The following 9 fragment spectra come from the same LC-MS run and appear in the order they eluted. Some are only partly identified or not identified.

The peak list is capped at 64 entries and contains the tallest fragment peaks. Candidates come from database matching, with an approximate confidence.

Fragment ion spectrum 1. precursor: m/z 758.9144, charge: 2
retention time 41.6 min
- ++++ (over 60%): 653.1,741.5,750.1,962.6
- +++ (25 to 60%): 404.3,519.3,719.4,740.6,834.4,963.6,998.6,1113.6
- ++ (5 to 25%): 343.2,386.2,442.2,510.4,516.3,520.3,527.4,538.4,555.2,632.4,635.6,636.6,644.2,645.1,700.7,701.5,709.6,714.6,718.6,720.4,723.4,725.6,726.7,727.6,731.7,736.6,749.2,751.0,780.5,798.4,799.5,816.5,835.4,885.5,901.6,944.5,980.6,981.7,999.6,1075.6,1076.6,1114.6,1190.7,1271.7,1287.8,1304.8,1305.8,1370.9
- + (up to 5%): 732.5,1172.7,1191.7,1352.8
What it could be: {"VLNDIKDSIN(deam)GTVK": "99%"}
Theoretical neutral mass: 1515.8144 Da
Precursor mass error: -0.1 ppm
Explained intensity: 69%
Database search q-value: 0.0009
Taxon: Clostridioides difficile
Observed mass: 1515.814 Da
Matched peaks: 750.1 [prec-H2O(2+)], 962.6 [y9], 653.1 [y12(2+)], 834.4 [y8], 519.3 [y5], 1113.6 [b10], 719.4 [y7], 963.6 [y9 isotope], 998.6 [b9], 404.3 [y4], 1075.6 [y10], 442.2 [b4], 709.6 [y13(2+)], 798.4 [b7], 1114.6 [b10 isotope], 555.2 [b5], 1304.8 [y12], 835.4 [y8 isotope], 980.6 [b9-H2O], 527.4 [a5], 386.2 [y4-H2O], 1190.7 [y11], 999.6 [b9 isotope], 944.5 [y9-H2O], 1076.6 [y10 isotope], 520.3 [y5 isotope], 538.4 [b5-NH3 or y10(2+)], 720.4 [y7 isotope], 799.5 [b7 isotope], 816.5 [y8-H2O], 885.5 [b8], 1287.8 [y12-NH3], 1271.7 [b12], 632.4 [y6], 1305.8 [y12 isotope], 780.5 [b7-H2O], 1352.8 [b13-H2O], 1172.7 [y11-H2O], 1191.7 [y11 isotope]

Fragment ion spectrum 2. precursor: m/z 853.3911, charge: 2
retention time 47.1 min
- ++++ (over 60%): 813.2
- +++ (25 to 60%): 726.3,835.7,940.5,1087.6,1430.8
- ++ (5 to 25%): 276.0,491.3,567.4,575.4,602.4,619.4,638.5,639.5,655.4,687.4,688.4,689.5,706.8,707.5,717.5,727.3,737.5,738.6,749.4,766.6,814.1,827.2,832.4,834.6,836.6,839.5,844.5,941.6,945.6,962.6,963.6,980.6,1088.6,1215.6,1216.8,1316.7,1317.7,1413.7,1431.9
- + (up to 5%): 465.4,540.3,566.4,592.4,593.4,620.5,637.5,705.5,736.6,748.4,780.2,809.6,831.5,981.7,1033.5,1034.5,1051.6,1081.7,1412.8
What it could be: {"FQNTQFTIADM(diox)ETK": "90%"}
Theoretical neutral mass: 1704.7665 Da
Precursor mass error: +0.7 ppm
Explained intensity: 50%
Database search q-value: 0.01
Taxon: Clostridioides difficile
Observed mass: 1704.768 Da
Matched peaks: 726.3 [y6], 1087.6 [y9], 940.5 [y8], 1430.8 [y12], 655.4 [y5], 839.5 [y7], 1431.9 [y12 isotope], 1088.6 [y9 isotope], 1215.6 [y10], 844.5 [prec-H2O(2+)], 962.6 [b8-H2O], 1316.7 [y11], 941.6 [y8 isotope], 749.4 [b6-NH3], 619.4 [b5], 766.6 [b6], 727.3 [y6 isotope], 980.6 [b8], 602.4 [b5-NH3], 491.3 [b4], 1413.7 [y12-NH3], 1317.7 [y11 isotope], 1216.8 [y10 isotope], 1033.5 [b9-H2O], 540.3 [y4], 1412.8 [y12-H2O], 981.7 [b8 isotope], 620.5 [b5 isotope], 1051.6 [b9], 748.4 [b6-H2O]

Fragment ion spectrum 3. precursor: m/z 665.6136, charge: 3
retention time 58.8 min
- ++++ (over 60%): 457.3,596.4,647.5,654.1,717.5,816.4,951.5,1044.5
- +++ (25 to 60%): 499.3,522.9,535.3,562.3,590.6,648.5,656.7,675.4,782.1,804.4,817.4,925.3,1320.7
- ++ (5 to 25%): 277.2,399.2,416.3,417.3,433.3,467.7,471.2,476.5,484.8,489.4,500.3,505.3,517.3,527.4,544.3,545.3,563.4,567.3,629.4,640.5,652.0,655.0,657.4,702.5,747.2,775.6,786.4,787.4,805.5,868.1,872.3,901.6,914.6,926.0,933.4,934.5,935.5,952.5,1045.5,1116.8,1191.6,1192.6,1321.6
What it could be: {"SPASDDENPMFELEN(deam)GNK": "70%", "SPASDDENPMFELENGN(deam)K": "15%", "another sequence or form": "15%"}
Taxon: Clostridioides difficile
Observed mass: 1993.819 Da
Matched peaks (first sequence): 647.5 [y11(2+)], 816.4 [b8], 951.5 [y8], 717.5 [b13(2+)], 457.3 [b9(2+)], 1044.5 [b10], 596.4 [b11(2+)], 562.3 [y5], 804.4 [y7], 522.9 [b10(2+)], 782.1 [b14(2+)], 590.6 [y10(2+)], 675.4 [y6], 817.4 [b8 isotope], 925.3 [b17(2+)], 1320.7 [b12], 433.3 [y4], 1045.5 [b10 isotope], 952.5 [y8 isotope], 868.1 [b16(2+)], 476.5 [y8(2+)], 545.3 [y5-NH3 or a6], 786.4 [y7-H2O], 805.5 [y7 isotope], 652.0 [b12-H2O(2+)], 1321.6 [b12 isotope], 1191.6 [b11], 416.3 [y4-NH3], 702.5 [b7], 563.4 [y5 isotope], 1192.6 [b11 isotope], 544.3 [y5-H2O]

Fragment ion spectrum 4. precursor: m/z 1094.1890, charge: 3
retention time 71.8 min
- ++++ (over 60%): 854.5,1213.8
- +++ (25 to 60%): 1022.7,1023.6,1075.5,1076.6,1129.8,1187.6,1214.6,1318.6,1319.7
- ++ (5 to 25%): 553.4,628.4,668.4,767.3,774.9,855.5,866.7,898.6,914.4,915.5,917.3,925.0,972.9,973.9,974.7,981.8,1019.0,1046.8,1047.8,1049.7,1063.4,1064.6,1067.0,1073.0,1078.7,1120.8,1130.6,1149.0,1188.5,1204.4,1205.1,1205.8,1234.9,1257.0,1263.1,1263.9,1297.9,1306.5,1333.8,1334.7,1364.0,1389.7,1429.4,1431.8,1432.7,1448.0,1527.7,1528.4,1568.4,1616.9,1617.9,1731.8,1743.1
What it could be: {"LIGEKVDVPAPDVNTN(deam)GQIMSWM(ox)VDEYNK selected as M+1": "85%", "another sequence or form": "15%"}
Theoretical neutral mass: 3278.5475 Da
Explained intensity: 58%
Observed mass: 3279.545 Da (M+1 peak)
Matched peaks: 1213.8 [y21(2+)], 854.5 [b8], 1022.7 [b10], 1129.8 [y19(2+)], 1318.6 [y10], 1319.7 [y10 isotope], 1187.6 [y9], 855.5 [b8 isotope], 973.9 [y16(2+)], 668.4 [y5], 981.8 [b19(2+)], 767.3 [y6], 1188.5 [y9 isotope], 1431.8 [y11], 917.3 [y15(2+)], 1616.9 [y13], 1263.1 [y22(2+)], 914.4 [y7], 1333.8 [b13], 1432.7 [y11 isotope], 1334.7 [b13 isotope], 1617.9 [y13 isotope], 866.7 [y14(2+)], 1731.8 [y14], 553.4 [y4], 1234.9 [b12], 774.9 [b15(2+)], 925.0 [b18(2+)], 1297.9 [b24-H2O(2+)], 1364.0 [b25(2+)]

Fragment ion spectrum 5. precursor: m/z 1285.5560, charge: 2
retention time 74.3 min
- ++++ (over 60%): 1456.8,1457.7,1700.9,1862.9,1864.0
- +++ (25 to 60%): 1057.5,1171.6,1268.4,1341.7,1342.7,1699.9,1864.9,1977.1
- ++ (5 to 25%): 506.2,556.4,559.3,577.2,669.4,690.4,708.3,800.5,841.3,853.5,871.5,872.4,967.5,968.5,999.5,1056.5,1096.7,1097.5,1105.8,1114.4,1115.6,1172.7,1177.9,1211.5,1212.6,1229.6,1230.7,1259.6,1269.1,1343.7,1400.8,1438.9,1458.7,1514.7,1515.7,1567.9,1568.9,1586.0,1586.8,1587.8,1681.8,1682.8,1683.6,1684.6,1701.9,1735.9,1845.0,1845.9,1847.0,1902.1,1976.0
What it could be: {"SEGSYAIYNEN(deam)GLDGQAMLDYMK": "99%"}
Theoretical neutral mass: 2569.0989 Da
Precursor mass error: -0.6 ppm
Explained intensity: 56%
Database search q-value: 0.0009
Taxon: Clostridioides difficile
Observed mass: 2569.097 Da
Matched peaks: 1456.8 [y13], 1457.7 [y13 isotope], 1862.9 [y16], 1699.9 [y15], 1171.6 [y10], 1341.7 [y12], 1342.7 [y12 isotope], 1056.5 [y9], 1172.7 [y10 isotope], 871.5 [y7 or b8], 669.4 [y5], 1229.6 [b11], 1114.4 [b10], 577.2 [b6-H2O], 800.5 [y6], 1976.0 [y17], 690.4 [b7-H2O], 556.4 [y4], 1847.0 [y16-NH3 isotope], 1845.9 [y16-NH3], 708.3 [b7], 1177.9 [y21(2+)], 853.5 [b8-H2O or y7-H2O], 1097.5 [b10-NH3], 1096.7 [b10-H2O or y19-H2O(2+)], 1514.7 [b14], 1211.5 [b11-H2O], 1230.7 [b11 isotope], 968.5 [b9-NH3], 1845.0 [y16-H2O], 506.2 [b5-H2O], 1567.9 [y14-H2O], 967.5 [b9-H2O], 1105.8 [y19(2+)], 999.5 [y8]

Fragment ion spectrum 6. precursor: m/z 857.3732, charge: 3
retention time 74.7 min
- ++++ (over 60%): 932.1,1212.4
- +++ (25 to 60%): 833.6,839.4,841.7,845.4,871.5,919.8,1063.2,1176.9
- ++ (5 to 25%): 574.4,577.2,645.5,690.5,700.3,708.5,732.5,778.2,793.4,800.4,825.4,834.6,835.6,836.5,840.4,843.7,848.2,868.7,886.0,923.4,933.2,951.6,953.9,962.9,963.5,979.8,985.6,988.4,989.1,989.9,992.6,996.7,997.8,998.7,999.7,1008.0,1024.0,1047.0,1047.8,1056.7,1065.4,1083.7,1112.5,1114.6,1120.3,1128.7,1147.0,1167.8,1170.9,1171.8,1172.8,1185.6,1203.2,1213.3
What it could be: {"SEGSYAIYNEN(deam)GLDGQAMLDYMK": "85%", "another sequence or form": "15%"}
Theoretical neutral mass: 2569.0989 Da
Precursor mass error: -0.4 ppm
Explained intensity: 27%
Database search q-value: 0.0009
Taxon: Clostridioides difficile
Observed mass: 2569.098 Da
Matched peaks: 932.1 [y16(2+)], 1212.4 [b22(2+)], 871.5 [y7 or b8], 708.5 [b7], 886.0 [b17(2+)], 800.4 [y6], 951.6 [b18(2+)], 985.6 [b9], 1114.6 [b10], 1056.7 [y9 or b20-H2O(2+)]

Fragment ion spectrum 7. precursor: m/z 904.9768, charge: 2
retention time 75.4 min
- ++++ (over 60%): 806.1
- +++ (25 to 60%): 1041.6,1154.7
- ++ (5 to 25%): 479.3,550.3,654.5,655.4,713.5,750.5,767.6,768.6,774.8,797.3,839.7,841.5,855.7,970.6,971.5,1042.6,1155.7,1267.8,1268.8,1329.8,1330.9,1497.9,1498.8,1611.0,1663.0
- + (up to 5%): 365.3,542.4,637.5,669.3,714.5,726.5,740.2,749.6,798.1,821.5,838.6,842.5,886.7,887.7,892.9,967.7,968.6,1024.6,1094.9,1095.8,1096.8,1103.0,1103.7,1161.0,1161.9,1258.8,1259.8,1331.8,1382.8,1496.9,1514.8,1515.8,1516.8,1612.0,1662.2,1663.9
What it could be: {"VVIN(deam)DLLAEQYANAFK": "98%"}
Theoretical neutral mass: 1807.9356 Da
Precursor mass error: +1.9 ppm
Explained intensity: 81%
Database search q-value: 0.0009
Observed mass: 1807.939 Da
Matched peaks: 806.1 [y14(2+)], 1041.6 [y9], 1154.7 [y10], 970.6 [y8], 1042.6 [y9 isotope], 1497.9 [y13 or b14-H2O], 1267.8 [y11], 841.5 [y7], 1155.7 [y10 isotope], 713.5 [y6], 655.4 [b6], 971.5 [y8 isotope], 839.7 [b8], 768.6 [b7], 1330.9 [b12], 550.3 [y5], 1268.8 [y11 isotope], 1611.0 [y14], 855.7 [y15(2+)], 479.3 [y4], 750.5 [b7-H2O], 1663.0 [b15], 749.6 [y13(2+)], 1382.8 [y12], 1096.8 [b10], 637.5 [b6-H2O], 1515.8 [b14], 1663.9 [b15 isotope], 842.5 [y7 isotope], 1259.8 [b11], 542.4 [b5], 1612.0 [y14 isotope], 968.6 [b9], 821.5 [b8-H2O], 714.5 [y6 isotope], 1331.8 [b12 isotope], 1024.6 [y9-NH3], 1516.8 [b14 isotope], 365.3 [y3]

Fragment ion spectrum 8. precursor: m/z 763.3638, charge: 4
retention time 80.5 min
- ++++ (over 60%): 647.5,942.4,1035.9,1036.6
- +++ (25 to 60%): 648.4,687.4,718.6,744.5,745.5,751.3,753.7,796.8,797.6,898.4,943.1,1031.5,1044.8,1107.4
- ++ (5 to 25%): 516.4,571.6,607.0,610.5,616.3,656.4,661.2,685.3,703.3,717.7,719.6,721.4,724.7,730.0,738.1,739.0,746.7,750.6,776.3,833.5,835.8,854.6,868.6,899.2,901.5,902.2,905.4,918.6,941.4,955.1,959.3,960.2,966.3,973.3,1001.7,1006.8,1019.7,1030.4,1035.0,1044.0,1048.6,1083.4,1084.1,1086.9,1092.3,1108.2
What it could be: {"TPVFAPATVQEAVDMIMEAFDVADYYR selected as M+1": "90%"}
Theoretical neutral mass: 3048.4249 Da
Explained intensity: 19%
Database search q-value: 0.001
Taxon: Clostridioides difficile
Observed mass: 3049.426 Da (M+1 peak)
Matched peaks: 647.5 [b13-H2O(2+)], 687.4 [y5], 616.3 [y4], 955.1 [y16(2+)], 1001.7 [b19(2+)], 901.5 [y7], 1083.4 [y18(2+)], 966.3 [b18(2+)], 656.4 [b13(2+) or a7], 1019.7 [y17(2+)], 516.4 [b5], 1048.6 [y8]

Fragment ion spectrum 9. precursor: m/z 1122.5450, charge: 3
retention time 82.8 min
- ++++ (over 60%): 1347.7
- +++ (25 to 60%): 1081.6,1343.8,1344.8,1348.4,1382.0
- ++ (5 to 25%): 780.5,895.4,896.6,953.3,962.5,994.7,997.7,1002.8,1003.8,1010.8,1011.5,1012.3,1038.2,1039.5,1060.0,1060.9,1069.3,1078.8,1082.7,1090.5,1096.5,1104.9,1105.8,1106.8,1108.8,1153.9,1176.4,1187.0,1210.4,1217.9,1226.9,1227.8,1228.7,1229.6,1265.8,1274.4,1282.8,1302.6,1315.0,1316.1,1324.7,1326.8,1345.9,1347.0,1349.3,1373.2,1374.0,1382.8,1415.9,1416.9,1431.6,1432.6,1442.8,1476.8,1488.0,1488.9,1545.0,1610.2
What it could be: {"LYNLVNTQLDKLGDGDYVDFSVDYNLENK selected as M+1": "50%", "LYNLVN(deam)TQLDKLGDGDYVDFSVDYNLENK": "10%", "another sequence or form": "40%"}
Observed mass: 3364.613 Da (M+1 peak)
Matched peaks (first sequence): 1343.8 [y11], 1081.6 [y9], 1382.0 [y24(2+)], 1344.8 [y11 isotope], 1228.7 [y10], 895.4 [y7], 1545.0 [y27(2+)], 1069.3 [b19(2+)], 1431.6 [y25(2+)], 1488.0 [y26(2+)], 1442.8 [y12], 1011.5 [b18(2+)], 1082.7 [y9 isotope], 994.7 [y8], 1324.7 [y23(2+)], 896.6 [y7 isotope], 1210.4 [y21(2+)], 1274.4 [y22(2+)], 1153.9 [y20(2+)], 1096.5 [y19(2+)], 1415.9 [b12], 780.5 [y6], 1229.6 [y10 isotope], 1416.9 [b12 isotope], 1610.2 [b28(2+)], 1002.8 [b18-H2O(2+)], 1226.9 [b22-H2O(2+)]

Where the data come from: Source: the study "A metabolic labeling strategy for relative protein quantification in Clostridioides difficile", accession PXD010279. Species: Clostridioides difficile 630. The study establishes 15N metabolic labeling for relative protein quantification in Clostridioides difficile 630Δerm. Cytosolic proteomes of cells grown in complex medium (BHI) and two minimal media (CDMM, CDCM), harvested in late exponential and early stationary phase in biological triplicates, were spiked with a 15N-labelled heavy standard and compared with label-free quantification (NSAF, LFQ). Recorded for this sample: strain: 630Δerm; material: cells; extract: cytosolic protein fraction; medium: brain heart infusion (BHI) complex medium; time: late exponential phase; internal standard: 15N-labelled cells grown on 15N-CDCM. Digestion: trypsin. Recorded with CID fragmentation (instrument: LTQ Orbitrap Velos). Expect fragment mass errors of up to 0.5 m/z.